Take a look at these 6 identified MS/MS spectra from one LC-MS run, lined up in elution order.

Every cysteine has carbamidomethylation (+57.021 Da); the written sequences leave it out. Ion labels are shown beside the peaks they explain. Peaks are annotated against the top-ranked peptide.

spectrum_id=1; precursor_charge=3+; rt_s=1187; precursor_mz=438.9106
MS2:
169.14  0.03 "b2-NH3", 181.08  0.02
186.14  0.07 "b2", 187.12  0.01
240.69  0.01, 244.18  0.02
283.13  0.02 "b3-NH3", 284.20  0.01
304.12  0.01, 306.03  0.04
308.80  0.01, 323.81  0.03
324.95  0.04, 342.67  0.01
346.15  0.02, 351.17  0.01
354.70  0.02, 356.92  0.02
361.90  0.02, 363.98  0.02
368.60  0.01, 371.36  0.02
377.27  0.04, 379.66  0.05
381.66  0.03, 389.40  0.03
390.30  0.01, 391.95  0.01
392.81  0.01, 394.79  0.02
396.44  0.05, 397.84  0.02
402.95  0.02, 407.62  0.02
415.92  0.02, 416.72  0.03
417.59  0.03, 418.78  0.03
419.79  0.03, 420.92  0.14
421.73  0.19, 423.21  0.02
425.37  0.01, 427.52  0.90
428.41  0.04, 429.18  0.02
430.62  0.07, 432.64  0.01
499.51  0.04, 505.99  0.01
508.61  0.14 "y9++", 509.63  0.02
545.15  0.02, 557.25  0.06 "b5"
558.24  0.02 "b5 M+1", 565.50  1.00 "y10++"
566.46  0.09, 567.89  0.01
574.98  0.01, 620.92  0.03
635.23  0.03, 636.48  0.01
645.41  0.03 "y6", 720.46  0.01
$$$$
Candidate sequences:
* GQNEQISAAIKR, probability 99%
Molecular formula: C54H95N19O19
Protein: NTF2 domain-containing protein (Tb10.70.5500, Q38C20)
Protein's organism: Trypanosoma brucei
Precursor neutral mass: 1313.710 Da
Stretches of unproven order: G1-Q2, E4-Q5, S7-R12

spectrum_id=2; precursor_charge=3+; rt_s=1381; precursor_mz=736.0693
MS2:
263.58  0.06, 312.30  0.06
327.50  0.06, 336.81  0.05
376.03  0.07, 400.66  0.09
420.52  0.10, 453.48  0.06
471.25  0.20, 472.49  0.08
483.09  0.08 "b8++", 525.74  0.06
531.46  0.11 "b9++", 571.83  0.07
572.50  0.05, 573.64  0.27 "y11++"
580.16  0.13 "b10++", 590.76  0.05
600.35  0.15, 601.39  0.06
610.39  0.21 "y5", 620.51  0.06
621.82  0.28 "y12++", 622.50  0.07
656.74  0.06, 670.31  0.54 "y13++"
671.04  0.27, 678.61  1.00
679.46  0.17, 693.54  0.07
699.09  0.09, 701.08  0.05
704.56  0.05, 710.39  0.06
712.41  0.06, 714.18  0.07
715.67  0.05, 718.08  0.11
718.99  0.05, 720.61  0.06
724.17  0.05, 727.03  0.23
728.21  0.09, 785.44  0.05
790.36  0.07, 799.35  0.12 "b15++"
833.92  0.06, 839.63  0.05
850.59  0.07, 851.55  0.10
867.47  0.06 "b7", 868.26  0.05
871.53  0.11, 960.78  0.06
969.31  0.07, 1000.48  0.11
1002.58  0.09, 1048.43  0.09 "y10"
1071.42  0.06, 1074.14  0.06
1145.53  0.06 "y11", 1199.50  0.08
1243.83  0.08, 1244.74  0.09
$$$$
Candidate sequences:
* RPRDENVPPPPAAAQPPQIR, probability 90%
Molecular formula: C96H156N32O28
Protein: Retrotransposon hot spot (RHS) protein, putative (3B10.5, Q584N8)
Protein's organism: Trypanosoma brucei
Precursor neutral mass: 2205.186 Da
Stretches of unproven order: R1-V7, P11-Q15, P16-R20

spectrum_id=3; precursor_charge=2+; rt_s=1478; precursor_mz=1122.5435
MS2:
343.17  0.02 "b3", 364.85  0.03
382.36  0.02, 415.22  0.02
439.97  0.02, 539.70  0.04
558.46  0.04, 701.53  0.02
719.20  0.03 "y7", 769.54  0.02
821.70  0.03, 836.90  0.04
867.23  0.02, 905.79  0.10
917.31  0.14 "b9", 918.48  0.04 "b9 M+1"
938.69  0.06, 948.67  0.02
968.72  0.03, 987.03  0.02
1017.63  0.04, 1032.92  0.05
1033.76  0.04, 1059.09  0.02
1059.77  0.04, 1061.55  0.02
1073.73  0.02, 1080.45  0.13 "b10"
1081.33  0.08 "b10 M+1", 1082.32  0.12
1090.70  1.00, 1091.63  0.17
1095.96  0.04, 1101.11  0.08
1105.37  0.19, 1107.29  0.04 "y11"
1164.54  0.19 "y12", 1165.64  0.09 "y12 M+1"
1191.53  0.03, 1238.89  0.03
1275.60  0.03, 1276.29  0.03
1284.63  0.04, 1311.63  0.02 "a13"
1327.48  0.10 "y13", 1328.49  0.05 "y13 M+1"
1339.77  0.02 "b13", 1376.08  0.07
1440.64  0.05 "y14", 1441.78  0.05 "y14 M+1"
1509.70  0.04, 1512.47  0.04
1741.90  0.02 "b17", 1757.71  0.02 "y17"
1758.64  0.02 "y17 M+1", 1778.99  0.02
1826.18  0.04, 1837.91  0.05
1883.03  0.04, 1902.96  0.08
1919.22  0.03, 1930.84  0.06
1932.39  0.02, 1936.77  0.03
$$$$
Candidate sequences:
* KVDGSVM[Oxidation]ALYGTTGEESTSAPK, probability 90%
Molecular formula: C94H154N24O37S
Protein: Trans sialidase, putative (Tb05.29K2.440, Q57VW9)
Protein's organism: Trypanosoma brucei
Precursor neutral mass: 2243.072 Da
Stretches of unproven order: K1-D3, G4-S5, V6-A8, G14-E15, E16-S17, T18-K22

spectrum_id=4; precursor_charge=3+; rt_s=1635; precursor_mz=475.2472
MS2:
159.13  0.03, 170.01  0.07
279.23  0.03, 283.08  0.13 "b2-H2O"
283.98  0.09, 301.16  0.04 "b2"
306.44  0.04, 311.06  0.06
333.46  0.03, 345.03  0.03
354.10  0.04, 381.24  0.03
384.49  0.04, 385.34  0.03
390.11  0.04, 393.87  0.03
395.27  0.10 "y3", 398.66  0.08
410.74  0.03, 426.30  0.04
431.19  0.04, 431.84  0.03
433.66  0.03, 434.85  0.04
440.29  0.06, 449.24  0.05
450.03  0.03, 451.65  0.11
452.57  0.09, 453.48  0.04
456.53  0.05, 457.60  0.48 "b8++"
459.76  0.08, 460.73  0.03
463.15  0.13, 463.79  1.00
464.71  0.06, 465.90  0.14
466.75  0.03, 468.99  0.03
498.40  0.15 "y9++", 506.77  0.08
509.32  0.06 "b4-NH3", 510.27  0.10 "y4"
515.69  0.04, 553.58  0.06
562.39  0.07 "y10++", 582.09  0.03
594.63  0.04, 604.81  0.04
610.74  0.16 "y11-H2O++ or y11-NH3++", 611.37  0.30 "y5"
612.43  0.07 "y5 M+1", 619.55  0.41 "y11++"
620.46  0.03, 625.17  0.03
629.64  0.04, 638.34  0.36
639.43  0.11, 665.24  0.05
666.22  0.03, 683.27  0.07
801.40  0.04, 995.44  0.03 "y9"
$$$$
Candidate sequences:
* WNKPSSLTDTFK, probability 99%
Molecular formula: C65H98N16O20
Protein: Trans sialidase, putative (Tb05.29K2.440, Q57VW9)
Protein's organism: Trypanosoma brucei
Precursor neutral mass: 1422.720 Da
Stretches of unproven order: P4-L7, T10-K12

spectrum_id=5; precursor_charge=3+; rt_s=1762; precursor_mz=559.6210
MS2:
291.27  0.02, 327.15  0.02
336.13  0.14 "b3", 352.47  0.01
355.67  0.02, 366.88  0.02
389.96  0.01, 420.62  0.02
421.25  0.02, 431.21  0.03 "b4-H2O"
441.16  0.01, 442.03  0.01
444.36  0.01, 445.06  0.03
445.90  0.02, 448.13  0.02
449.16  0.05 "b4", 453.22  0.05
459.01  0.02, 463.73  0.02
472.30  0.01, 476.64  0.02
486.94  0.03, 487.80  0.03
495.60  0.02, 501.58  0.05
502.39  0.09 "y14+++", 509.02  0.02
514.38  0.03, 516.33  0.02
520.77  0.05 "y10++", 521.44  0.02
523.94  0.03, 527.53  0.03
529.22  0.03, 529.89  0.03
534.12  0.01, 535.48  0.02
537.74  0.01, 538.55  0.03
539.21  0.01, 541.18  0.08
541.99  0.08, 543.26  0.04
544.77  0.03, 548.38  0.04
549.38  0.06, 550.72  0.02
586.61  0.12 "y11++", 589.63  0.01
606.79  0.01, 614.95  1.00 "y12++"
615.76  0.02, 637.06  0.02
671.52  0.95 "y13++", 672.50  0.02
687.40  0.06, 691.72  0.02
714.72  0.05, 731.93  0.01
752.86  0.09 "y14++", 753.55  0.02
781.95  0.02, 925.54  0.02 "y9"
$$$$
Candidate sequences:
* DGYLGMDGALQGPVKR, probability 90%
Molecular formula: C72H117N21O23S
Protein: Trans sialidase, putative (Tb05.29K2.440, Q57VW9)
Protein's organism: Trypanosoma brucei
Precursor neutral mass: 1675.841 Da
Stretches of unproven order: D1-G2, G8-R16

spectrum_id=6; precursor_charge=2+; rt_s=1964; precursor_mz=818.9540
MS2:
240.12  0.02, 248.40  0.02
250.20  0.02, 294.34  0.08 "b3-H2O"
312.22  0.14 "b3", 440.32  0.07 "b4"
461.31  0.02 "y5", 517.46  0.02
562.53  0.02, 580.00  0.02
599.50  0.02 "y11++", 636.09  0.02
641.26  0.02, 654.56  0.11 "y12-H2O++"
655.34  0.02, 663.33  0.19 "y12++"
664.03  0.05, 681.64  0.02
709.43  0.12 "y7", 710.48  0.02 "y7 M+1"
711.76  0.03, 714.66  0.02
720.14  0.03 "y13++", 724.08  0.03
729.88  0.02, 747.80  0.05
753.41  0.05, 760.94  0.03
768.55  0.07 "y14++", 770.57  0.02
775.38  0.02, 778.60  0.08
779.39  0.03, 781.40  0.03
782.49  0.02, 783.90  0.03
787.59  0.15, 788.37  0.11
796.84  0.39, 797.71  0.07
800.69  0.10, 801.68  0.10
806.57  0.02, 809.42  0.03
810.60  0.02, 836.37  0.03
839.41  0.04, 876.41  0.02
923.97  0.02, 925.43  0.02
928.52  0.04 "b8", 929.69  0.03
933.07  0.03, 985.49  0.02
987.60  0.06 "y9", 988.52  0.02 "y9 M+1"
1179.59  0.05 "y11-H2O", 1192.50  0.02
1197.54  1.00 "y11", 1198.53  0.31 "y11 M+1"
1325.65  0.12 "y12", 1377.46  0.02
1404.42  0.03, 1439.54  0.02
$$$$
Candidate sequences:
* TPLKPLYDFTVAGSK, probability 99%
Molecular formula: C77H121N17O22
Precursor neutral mass: 1635.893 Da
Stretches of unproven order: P5-L6, Y7-D8, F9-T10, V11-K15

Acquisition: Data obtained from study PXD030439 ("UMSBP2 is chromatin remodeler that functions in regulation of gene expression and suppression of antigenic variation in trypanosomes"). Sample: Trypanosoma brucei. The study examines whether the Trypanosoma brucei zinc-finger protein UMSBP2 acts as a chromatin remodeler. Proteins binding UMSBP2 were captured from cell lysate on an affinity column carrying UMSBP2, eluted with high salt, separated by SDS-PAGE, and gel bands were identified by LC-MS/MS. Cell lysate passed over TbUMSBP2 affinity column; high-salt eluates separated by SDS-PAGE, bands excised and trypsin-digested; peptides analysed by LC-MS/MS on LTQ Orbitrap. Conditions of this sample: material: cell lysate; treatment: affinity pull-down with TbUMSBP2 bait; extract: high-salt eluate, SDS-PAGE gel band, tryptic digest. Protease used: trypsin. Fragment spectra were generated by CID and measured on LTQ Orbitrap. MS2 resolution: low (0.5 m/z tolerance).